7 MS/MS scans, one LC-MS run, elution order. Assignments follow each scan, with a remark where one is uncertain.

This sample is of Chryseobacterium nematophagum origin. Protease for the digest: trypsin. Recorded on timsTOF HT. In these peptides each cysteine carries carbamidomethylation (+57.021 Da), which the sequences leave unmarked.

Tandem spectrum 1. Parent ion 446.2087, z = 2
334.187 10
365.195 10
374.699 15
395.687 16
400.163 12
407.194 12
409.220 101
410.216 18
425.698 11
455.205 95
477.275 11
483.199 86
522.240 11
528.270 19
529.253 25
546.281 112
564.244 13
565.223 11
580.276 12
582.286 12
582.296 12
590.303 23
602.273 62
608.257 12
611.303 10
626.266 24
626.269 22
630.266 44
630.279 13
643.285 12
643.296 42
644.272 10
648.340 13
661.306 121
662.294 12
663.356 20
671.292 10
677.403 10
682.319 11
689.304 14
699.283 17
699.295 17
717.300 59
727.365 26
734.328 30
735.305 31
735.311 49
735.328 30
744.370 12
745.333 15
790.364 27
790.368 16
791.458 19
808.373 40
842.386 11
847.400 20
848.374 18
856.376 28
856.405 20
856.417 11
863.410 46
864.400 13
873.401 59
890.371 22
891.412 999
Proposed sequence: T[-18.0106]FDHFSR [80%]; else TFD[-18.0106]HFSR [5%]
Localization is not certain.
Precursor neutral mass: 890.403 Da
Marked peaks under the best match:
  395.687 y6-H2O++
  400.163 internal FDH
  409.220 y3
  455.205 a4
  483.199 b4
  528.270 y4-H2O
  529.253 y4-NH3
  546.281 y4
  602.273 a5
  630.266 b5
  643.296 y5-H2O
  661.306 y5
  689.304 a6
  699.283 b6-H2O
  717.300 b6
  790.364 y6-H2O
  808.373 y6
  891.412 precursor

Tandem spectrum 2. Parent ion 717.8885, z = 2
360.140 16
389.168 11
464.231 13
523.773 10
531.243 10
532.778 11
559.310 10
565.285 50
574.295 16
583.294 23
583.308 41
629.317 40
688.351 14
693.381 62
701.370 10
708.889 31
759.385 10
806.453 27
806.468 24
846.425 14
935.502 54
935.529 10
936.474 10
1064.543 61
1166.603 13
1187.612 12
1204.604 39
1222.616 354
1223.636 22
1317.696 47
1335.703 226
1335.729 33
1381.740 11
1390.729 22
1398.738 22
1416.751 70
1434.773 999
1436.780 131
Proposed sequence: VLGTEEIKTSETK [99%]
Error: +0.8 ppm | Bond coverage: 10 of 12 | Protein: T9SS C-terminal target domain-containing protein (D1632_01190, A0A3M7LDK6) | Precursor neutral mass: 1433.762 Da | Residues whose order the peaks leave open: S10-E11, T12-K13
Marked peaks:
  360.140 internal TEE
  464.231 y4
  523.773 y9-H2O++
  532.778 y9++
  565.285 y5
  574.295 y10-H2O++
  583.294 y10++
  629.317 b6
  693.381 y6
  708.889 precursor-H2O++
  806.468 y7
  935.502 y8
  1064.543 y9
  1187.612 b11
  1204.604 y11-H2O
  1222.616 y11
  1317.696 y12-H2O
  1335.703 y12
  1434.773 precursor

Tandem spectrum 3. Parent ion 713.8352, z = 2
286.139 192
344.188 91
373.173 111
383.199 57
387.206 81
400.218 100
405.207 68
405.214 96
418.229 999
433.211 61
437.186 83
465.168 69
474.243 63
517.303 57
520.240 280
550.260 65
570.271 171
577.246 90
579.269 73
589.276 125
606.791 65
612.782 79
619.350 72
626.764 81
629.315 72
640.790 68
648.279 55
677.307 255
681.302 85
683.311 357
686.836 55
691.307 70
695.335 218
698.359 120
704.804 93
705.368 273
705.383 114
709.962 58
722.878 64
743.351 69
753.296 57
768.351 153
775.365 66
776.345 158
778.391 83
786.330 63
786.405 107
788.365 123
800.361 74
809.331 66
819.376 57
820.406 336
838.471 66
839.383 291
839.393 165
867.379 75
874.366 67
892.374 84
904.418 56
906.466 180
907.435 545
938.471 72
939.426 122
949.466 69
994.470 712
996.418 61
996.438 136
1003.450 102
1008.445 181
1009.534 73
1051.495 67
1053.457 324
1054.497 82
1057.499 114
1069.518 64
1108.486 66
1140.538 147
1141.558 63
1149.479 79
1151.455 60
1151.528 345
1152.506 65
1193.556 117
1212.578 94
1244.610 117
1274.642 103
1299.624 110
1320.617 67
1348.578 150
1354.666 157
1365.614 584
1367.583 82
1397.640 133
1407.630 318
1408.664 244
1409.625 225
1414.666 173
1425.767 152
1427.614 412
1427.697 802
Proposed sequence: VDAFSSN[+0.9840]STVPSSK [99%]
Error: -4.6 ppm | Bond coverage: 9 of 13 | Precursor neutral mass: 1425.656 Da | Residues whose order the peaks leave open: V1-D2, P11-K14
Marked peaks:
  286.139 b3
  344.188 y7-H2O++
  400.218 y4-H2O
  405.214 a4
  418.229 y4
  433.211 b4
  517.303 y5
  520.240 b5
  606.791 y12++
  705.383 y7
  809.331 b8
  820.406 y8
  892.374 b9-H2O
  907.435 y9
  994.470 y10
  1212.578 y12

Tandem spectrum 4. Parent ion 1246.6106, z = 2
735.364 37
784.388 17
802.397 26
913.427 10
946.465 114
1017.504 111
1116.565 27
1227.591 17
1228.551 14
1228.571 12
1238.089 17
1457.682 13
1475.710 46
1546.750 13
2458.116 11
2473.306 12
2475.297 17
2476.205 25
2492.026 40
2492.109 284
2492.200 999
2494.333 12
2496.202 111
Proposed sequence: GTIDSQSIENTVMVAPNPTSGM[+15.9949]VK [60%]
Precursor neutral mass: 2491.207 Da
Marked peaks:
  735.364 y7
  784.388 b8-H2O
  802.397 b8
  913.427 b9-H2O
  946.465 y9
  1017.504 y10
  1116.565 y11
  1227.591 b12-H2O
  1228.571 b12-NH3
  1238.089 precursor-NH3++
  1457.682 b14-H2O
  1475.710 b14
  1546.750 b15
  2492.200 precursor

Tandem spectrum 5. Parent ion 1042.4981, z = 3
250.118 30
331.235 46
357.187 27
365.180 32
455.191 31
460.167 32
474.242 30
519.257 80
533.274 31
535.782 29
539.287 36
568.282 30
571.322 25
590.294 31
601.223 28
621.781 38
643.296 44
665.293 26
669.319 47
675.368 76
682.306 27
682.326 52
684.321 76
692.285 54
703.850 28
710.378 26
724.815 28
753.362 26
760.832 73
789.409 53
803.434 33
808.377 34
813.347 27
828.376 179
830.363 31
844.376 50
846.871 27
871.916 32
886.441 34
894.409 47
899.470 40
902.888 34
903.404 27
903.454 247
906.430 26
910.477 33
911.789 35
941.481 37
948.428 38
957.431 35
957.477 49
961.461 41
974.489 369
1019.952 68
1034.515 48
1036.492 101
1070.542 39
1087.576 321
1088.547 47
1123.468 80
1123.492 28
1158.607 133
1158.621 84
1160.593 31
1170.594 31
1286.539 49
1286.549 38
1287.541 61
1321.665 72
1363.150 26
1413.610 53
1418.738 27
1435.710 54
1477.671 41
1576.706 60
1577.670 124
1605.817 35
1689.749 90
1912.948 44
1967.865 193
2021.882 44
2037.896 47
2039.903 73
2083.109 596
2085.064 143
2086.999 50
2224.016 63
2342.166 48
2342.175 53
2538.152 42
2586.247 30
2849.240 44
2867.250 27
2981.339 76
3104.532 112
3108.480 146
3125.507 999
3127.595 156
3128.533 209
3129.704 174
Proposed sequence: GN[+0.9840]GQEDKVYMYYAGLNYALANNSEQAIK [20%]; else GNGQEDKVYMYYAGLNYALANNSEQAIK as its M+1 isotope [5%]
Precursor neutral mass: 3124.472 Da
Marked peaks under the best match:
  331.235 y3
  455.191 internal YYAG
  535.782 y10-NH3++
  675.368 y6
  760.832 b13++
  789.409 y7
  886.441 y8-NH3
  902.888 b16++
  903.454 y8
  957.477 y9-NH3
  974.489 y9
  1019.952 b18++
  1036.492 precursor-H2O+++
  1070.542 y10-NH3
  1087.576 y10
  1123.468 b10
  1158.607 y11
  1286.539 b11
  1287.541 b11 M+1
  1321.665 y12
  1435.710 y13
  1577.670 b14
  1605.817 y15
  1967.865 b17
  2021.882 b18-NH3
  2538.152 b23
  2849.240 b26-NH3

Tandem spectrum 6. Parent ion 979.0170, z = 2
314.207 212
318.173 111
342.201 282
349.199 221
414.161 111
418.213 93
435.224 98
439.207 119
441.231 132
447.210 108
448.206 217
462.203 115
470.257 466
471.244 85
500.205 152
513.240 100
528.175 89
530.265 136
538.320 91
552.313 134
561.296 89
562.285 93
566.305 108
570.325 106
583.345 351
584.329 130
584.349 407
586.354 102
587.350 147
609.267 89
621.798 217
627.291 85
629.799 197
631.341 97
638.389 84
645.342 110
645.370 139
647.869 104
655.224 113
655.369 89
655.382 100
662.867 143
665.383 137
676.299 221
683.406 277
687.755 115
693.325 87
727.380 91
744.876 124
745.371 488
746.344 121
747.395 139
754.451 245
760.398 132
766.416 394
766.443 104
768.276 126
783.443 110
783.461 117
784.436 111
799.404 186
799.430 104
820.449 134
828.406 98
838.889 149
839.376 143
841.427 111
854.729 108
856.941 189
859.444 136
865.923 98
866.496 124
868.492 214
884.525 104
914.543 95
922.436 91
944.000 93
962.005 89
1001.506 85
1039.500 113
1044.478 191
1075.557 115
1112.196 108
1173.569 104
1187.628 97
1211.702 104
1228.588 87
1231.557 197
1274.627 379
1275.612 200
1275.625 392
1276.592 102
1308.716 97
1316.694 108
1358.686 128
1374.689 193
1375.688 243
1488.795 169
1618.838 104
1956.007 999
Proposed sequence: DLLQ[+0.9840]LVTTNNVNALENGK [25%]; else DLLQLVTTN[+0.9840]NVNALENGK [20%]; else DLLQLVTTNN[+0.9840]VNALENGK [15%]
Localization is not certain.
Precursor neutral mass: 1956.019 Da
Marked peaks under the best match:
  314.207 a3
  318.173 y3
  342.201 b3
  471.244 b4
  584.329 b5
  631.341 y6
  665.383 b6-H2O
  683.406 b6
  727.380 y7-H2O
  745.371 y7
  766.443 b7-H2O
  784.436 b7
  799.404 y15-H2O++
  1173.569 y11
  1274.627 y12
  1275.625 y12 M+1

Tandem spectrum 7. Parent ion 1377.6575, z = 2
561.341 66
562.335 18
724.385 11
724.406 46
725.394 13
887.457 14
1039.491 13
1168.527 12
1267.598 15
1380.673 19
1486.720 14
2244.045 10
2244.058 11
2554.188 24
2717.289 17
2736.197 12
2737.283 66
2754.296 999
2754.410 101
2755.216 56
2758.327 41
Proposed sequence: LSYFNNGSGVEVLEENN[+0.9840]YYPFGLK [30%]; else LSYFNNGSGVEVLEENNYYPFGLK as its M+1 isotope [30%]; else LSYFNNGSGVEVLEEN[+0.9840]NYYPFGLK [25%]
Precursor neutral mass: 2753.300 Da
Marked peaks under the best match:
  561.341 y5
  724.406 y6
  887.457 y7
  1039.491 b10
  1168.527 b11
  1267.598 b12
  1380.673 b13
  2244.045 y20
  2554.188 y22
  2754.296 precursor